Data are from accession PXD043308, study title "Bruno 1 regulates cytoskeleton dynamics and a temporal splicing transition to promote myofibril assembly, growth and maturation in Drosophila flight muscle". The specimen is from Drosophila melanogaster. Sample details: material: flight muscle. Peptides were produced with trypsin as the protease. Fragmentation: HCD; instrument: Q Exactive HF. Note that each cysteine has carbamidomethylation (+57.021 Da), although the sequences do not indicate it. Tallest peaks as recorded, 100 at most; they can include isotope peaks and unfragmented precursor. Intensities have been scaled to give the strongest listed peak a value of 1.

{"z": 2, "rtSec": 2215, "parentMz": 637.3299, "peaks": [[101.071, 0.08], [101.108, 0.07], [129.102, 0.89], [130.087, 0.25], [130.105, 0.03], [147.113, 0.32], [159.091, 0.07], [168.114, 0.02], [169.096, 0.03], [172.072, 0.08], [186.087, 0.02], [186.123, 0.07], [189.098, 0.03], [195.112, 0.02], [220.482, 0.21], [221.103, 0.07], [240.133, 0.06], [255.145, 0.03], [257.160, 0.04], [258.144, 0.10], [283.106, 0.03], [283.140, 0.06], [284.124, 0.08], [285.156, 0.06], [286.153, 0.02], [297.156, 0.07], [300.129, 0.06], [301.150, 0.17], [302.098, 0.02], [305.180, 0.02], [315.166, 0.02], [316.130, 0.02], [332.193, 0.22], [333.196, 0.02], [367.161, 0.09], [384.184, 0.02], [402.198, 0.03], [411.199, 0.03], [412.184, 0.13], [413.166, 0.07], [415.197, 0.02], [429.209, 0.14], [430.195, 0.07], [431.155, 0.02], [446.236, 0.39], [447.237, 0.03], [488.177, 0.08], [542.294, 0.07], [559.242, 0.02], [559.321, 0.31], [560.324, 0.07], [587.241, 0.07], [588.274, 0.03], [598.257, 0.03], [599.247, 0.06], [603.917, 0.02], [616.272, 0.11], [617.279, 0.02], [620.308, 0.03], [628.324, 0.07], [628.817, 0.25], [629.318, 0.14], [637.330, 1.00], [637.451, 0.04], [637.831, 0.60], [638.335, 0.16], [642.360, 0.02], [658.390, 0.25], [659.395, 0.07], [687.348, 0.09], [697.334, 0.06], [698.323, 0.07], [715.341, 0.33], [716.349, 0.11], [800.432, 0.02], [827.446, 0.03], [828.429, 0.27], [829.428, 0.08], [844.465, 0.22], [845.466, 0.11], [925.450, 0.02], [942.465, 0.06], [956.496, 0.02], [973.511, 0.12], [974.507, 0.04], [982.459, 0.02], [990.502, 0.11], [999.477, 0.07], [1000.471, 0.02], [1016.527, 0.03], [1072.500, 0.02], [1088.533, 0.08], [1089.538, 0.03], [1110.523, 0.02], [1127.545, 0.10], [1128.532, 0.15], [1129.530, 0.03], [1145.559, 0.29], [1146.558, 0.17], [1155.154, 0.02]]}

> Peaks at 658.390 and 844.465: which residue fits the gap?
The peaks are 186.075 apart, matching tryptophan (W) with residue mass 186.079.

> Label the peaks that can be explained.
101.071 = imm(Q) | 101.108 = a1 | 129.102 = y1-18 | 130.087 = y1-17 | 130.105 = y1-18 13C | 147.113 = y1 | 159.091 = imm(W) | 168.114 = b2-18 | 169.096 = b2-17 | 172.072 = int. NG | 186.087 = int. GQ | 186.123 = b2 | 257.160 = y2-18 | 258.144 = y2-17 | 283.140 = b3-18 | 284.124 = b3-17 | 285.156 = int. ING | 286.153 = int. WV | 300.129 = b5-17^2 | 301.150 = b3 | 302.098 = int. GDE | 315.166 = y3-17 | 316.130 = int. EW | 332.193 = y3 | 333.196 = y3 13C | 402.198 = a4 | 412.184 = b4-18 | 413.166 = b4-17 | 415.197 = int. EWV | 429.209 = y4-17 | 430.195 = b4 | 431.155 = int. DEW | 446.236 = y4 | 447.237 = y4 13C | 488.177 = int. GDEW | 542.294 = y5-17 | 559.321 = y5 | 560.324 = y5 13C | 588.274 = a5 | 598.257 = b5-18 | 599.247 = b5-17 | 616.272 = b5 | 617.279 = b5 13C | 628.324 = precursor-18^2 | 628.817 = precursor-17^2 | 629.318 = precursor-17^2 13C | 637.330 = precursor^2 | 637.831 = precursor^2 13C | 638.335 = precursor^2 13C2 | 658.390 = y6 | 659.395 = y6 13C | 687.348 = a6 | 697.334 = b6-18 | 698.323 = b6-17 | 715.341 = b6 | 716.349 = b6 13C | 800.432 = a7 | 827.446 = y7-17 | 828.429 = b7 | 829.428 = b7 13C | 844.465 = y7 | 845.466 = y7 13C | 925.450 = b8-17 | 942.465 = b8 | 956.496 = y8-17 | 973.511 = y8 | 974.507 = y8 13C | 982.459 = b9-17 | 999.477 = b9 | 1088.533 = y9 | 1089.538 = y9 13C | 1110.523 = b10-17 | 1127.545 = b10 | 1128.532 = y10-17 | 1129.530 = y10-17 13C | 1145.559 = y10 | 1146.558 = y10 13C

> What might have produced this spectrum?
KGDEWVINGQK
Confidence: firm, 99%
Other possibilities: none in contention